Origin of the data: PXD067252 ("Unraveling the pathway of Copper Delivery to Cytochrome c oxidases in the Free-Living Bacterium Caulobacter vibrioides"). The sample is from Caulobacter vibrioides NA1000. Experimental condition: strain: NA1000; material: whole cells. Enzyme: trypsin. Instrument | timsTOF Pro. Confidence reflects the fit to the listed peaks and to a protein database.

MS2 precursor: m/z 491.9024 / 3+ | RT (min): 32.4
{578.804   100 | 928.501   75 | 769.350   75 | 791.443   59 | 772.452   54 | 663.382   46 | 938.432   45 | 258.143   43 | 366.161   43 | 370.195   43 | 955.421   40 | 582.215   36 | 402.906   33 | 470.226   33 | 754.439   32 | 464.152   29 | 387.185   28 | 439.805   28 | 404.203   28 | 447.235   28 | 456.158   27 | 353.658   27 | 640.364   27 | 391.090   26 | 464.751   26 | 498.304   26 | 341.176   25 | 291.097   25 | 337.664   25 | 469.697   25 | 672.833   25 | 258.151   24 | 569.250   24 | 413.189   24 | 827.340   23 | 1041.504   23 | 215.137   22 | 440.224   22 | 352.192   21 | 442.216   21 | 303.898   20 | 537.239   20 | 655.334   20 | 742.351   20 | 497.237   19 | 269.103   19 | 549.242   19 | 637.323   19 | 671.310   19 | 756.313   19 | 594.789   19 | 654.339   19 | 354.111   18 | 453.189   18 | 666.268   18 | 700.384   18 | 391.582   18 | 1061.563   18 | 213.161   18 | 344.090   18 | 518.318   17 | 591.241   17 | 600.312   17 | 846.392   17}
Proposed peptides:
1. MADPMHQFQIQK (confidence 90%)
PTMs: none
Chemical formula: C64H100N18O18S2
Theoretical neutral mass: 1472.6904 Da
Precursor error: -3.4 ppm
Intensity explained: 21%
Protein match: ATP synthase subunit a (atpB, A0A0H3C557)
Organism: Caulobacter vibrioides
Stretches of unproven order: M1-D3, P4-M5, F8-K12
Peak annotations:
663.382 y(5)
791.443 y(6)
928.501 y(7)
464.751 y(7)++
578.804 y(9)++
258.143 y(2)-NH3
498.304 y(4)-H2O